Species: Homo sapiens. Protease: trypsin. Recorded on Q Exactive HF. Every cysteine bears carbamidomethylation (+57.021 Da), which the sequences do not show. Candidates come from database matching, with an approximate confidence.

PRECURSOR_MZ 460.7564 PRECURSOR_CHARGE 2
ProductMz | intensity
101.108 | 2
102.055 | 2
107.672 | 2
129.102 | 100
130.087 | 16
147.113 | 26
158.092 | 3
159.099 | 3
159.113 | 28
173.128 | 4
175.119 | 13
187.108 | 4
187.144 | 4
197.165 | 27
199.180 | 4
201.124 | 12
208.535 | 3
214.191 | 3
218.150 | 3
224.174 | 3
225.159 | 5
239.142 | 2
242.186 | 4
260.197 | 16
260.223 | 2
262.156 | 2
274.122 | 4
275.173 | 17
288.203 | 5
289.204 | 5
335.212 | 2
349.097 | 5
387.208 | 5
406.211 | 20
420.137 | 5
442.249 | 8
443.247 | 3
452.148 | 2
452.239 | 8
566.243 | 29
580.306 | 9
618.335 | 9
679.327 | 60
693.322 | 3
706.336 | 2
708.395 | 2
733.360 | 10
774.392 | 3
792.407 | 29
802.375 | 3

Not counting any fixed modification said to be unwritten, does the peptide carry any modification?
The answer is no.

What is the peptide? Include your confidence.
* KIICMGAK	secure, 99%

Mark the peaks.
101.108 [a1], 129.102 [y1-H2O], 130.087 [y1-NH3], 147.113 [y1], 201.124 [y2-NH3], 214.191 [a2], 218.150 [y2], 224.174 [b2-H2O], 225.159 [b2-NH3], 242.186 [b2], 274.122 [int(IC)], 275.173 [y3], 349.097 [int(CMG)], 387.208 [int(IIC)], 406.211 [y4], 420.137 [int(CMGA)], 452.239 [parent-NH3++], 566.243 [y5], 679.327 [y6], 792.407 [y7]

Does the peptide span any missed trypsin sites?
1, namely after K1.

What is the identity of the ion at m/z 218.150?
The peak at m/z 218.150 comes from y2, that is, the last 2 residues (AK), charge 1+.

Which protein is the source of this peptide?
Gamma-glutamylcyclotransferase (GGCT, O75223), residues 141 to 148.

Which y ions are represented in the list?
y1, y2, y3, y4, y5, y6 and y7.